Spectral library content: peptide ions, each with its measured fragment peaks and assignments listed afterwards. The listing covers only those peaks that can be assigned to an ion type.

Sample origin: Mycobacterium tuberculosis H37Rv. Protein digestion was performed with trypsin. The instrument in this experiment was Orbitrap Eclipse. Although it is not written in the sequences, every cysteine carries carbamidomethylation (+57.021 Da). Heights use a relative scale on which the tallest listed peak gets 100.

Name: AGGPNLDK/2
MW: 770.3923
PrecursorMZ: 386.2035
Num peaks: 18
129.066 48 b2
129.102 100 y1-H2O
130.087 27 y1-NH3
147.113 46 y1
158.092 25 a3
212.103 53 internal-PN
228.135 20 internal-NL
262.140 62 y2
269.126 26 internal-GPN
285.149 22 y5-NH3 2+
293.664 91 y5 2+
375.223 46 y3
440.216 37 internal-PNLD
472.240 17 y4-NH3
489.268 70 y4
586.320 46 y5
643.340 45 y6
700.365 99 y7
Estimated probability: 99%

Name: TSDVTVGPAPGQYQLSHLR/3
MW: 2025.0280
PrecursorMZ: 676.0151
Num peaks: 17
136.075 8 Imm-Y
175.118 38 y1
283.139 8 internal-PGQ
286.102 17 b3-H2O
304.113 25 b3
486.219 12 b5-H2O
512.293 8 y4
599.820 100 y10 2+
625.383 9 y5
626.831 38 y11-NH3 2+
683.866 21 y12 2+
712.376 40 y13 2+
753.427 10 y6
761.907 12 y14 2+
916.498 15 y7
1101.585 10 y9
1198.635 43 y10
Estimated probability: 99%